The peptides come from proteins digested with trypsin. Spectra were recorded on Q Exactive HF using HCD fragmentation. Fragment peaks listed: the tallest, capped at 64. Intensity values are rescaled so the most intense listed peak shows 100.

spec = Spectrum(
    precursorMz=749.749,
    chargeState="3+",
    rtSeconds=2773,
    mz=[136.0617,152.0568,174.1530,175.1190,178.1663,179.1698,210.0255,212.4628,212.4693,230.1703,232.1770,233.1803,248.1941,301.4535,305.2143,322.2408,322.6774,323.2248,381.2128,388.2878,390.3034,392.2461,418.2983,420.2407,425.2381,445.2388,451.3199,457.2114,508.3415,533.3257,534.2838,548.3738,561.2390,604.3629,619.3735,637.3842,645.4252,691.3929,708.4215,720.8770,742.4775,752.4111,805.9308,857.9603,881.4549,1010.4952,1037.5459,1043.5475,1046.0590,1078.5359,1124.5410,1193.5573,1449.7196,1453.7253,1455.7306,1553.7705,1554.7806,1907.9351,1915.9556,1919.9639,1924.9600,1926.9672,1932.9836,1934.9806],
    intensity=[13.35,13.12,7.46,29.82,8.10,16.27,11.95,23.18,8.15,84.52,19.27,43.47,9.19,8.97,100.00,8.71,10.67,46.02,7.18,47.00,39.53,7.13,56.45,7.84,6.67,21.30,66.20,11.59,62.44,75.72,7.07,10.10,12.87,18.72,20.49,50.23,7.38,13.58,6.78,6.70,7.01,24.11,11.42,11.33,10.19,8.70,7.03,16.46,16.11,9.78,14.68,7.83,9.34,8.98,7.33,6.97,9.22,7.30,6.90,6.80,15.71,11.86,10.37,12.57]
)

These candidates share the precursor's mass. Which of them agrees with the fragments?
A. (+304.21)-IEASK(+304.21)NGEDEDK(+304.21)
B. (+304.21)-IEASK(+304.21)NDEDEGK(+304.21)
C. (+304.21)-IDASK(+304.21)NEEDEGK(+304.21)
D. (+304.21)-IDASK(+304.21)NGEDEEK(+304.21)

The answer is (+304.21)-IDASK(+304.21)NEEDEGK(+304.21), option C.

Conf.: confident, 99%
Peaks accounted for: y1 at 451.3199 | y2 at 508.3415 | y3 at 637.3842 | y4 at 752.4111 | y5 at 881.4549 | y6 at 1010.4952 | y7 at 1124.5410 | y10 2+ at 857.9603 | b1 at 418.2983 | b2 at 533.3257 | b3 at 604.3629 | b4 at 691.3929 | b6 2+ at 619.3735 | b9 2+ at 805.9308 | a1 at 390.3034 | intact tag at 305.2143